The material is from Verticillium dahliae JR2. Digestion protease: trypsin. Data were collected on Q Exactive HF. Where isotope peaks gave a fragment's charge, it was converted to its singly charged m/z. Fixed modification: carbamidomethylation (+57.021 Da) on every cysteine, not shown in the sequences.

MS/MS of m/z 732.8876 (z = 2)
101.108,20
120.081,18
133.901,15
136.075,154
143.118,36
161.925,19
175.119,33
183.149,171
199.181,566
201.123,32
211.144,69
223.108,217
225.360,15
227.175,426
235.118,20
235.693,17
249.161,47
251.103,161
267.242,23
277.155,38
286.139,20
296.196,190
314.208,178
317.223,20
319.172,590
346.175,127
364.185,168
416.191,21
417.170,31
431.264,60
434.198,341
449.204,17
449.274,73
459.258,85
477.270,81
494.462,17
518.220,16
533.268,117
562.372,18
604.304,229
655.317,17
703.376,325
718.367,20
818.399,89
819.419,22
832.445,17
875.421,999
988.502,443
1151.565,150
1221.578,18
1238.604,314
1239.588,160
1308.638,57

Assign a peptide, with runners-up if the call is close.
LLSYLGDVAVN[Deamidated]GSR
Estimated confidence: 0.99

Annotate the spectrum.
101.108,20 ?
120.081,18 ?
133.901,15 ?
136.075,154 imm Y
143.118,36 ?
161.925,19 ?
175.119,33 y1
183.149,171 ?
199.181,566 a2
201.123,32 internal LS
211.144,69 ?
223.108,217 internal SY-CO
225.360,15 ?
227.175,426 b2
235.118,20 ?
235.693,17 ?
249.161,47 internal YL-CO
251.103,161 internal SY
267.242,23 ?
277.155,38 internal YL
286.139,20 internal LGD
296.196,190 b3-H2O
314.208,178 b3
317.223,20 ?
319.172,590 y3
346.175,127 internal LSY-H2O
364.185,168 internal LSY
416.191,21 y4-H2O
417.170,31 y4-NH3
431.264,60 ?
434.198,341 y4
449.204,17 internal YLGD
449.274,73 a4
459.258,85 b4-H2O
477.270,81 b4
494.462,17 ?
518.220,16 ?
533.268,117 y5
562.372,18 ?
604.304,229 y6
655.317,17 ?
703.376,325 y7
718.367,20 ?
818.399,89 y8
819.419,22 ?
832.445,17 ?
875.421,999 y9
988.502,443 y10
1151.565,150 y11
1221.578,18 y12-NH3
1238.604,314 y12
1239.588,160 ?
1308.638,57 ?

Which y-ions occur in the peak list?
y1, y3, y4, y5, y6, y7, y8, y9, y10, y11 and y12.

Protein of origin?
Pyruvate carboxylase (BJF96_g10125, A0AA45AGV3), residues 502 to 515; it is shared, with other genes numbering 1.

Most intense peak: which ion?
The peak at m/z 875.421 is y9: the last 9 residues (GDVAVNGSR), charge 1+.